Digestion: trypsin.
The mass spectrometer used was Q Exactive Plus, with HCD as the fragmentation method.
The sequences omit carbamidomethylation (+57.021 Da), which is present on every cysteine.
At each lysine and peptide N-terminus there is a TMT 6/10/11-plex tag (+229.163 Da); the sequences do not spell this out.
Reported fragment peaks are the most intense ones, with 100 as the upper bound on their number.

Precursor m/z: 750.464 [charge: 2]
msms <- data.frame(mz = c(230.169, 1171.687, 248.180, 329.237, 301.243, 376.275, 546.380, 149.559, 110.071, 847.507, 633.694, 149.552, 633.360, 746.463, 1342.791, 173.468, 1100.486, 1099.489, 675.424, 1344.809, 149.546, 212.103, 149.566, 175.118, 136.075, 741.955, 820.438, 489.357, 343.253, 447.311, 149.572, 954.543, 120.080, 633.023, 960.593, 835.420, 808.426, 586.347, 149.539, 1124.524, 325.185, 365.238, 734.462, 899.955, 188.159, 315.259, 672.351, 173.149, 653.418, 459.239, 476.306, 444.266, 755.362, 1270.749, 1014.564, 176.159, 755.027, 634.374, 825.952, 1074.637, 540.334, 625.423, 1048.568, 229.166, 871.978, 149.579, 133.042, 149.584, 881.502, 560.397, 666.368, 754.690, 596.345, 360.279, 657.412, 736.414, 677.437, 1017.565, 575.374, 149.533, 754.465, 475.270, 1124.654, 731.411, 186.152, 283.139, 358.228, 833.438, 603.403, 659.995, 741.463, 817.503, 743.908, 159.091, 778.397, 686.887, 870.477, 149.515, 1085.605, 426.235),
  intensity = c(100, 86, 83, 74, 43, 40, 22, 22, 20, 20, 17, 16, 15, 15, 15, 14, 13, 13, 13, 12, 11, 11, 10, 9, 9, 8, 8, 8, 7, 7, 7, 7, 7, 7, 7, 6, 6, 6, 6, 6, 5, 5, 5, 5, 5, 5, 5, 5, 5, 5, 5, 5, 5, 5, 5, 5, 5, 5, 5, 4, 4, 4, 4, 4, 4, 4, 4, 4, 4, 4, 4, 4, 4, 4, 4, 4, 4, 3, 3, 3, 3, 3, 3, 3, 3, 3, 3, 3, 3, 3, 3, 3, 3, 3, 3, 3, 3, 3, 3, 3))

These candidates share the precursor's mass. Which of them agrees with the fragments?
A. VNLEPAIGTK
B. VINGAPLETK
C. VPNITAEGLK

Answer: C (VPNITAEGLK). b and y ions matched to peaks: 5 for A, 6 for B and 16 for C.

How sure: very high, 99%
Peak assignments:
230.169,tag ion
1171.687,y9
329.237,b1
301.243,a1
376.275,y1
546.380,y3
847.507,y6
746.463,y5
675.424,y4
741.955,precursor-NH3(2+)
489.357,y2
954.543,b7
960.593,y7
586.347,y9(2+)
325.185,int(PNI)
653.418,b4
1074.637,y8
540.334,b3
625.423,a4
657.412,y4-H2O
754.465,b5
1124.654,b9
741.463,precursor-H2O(2+)
426.235,int(PNIT)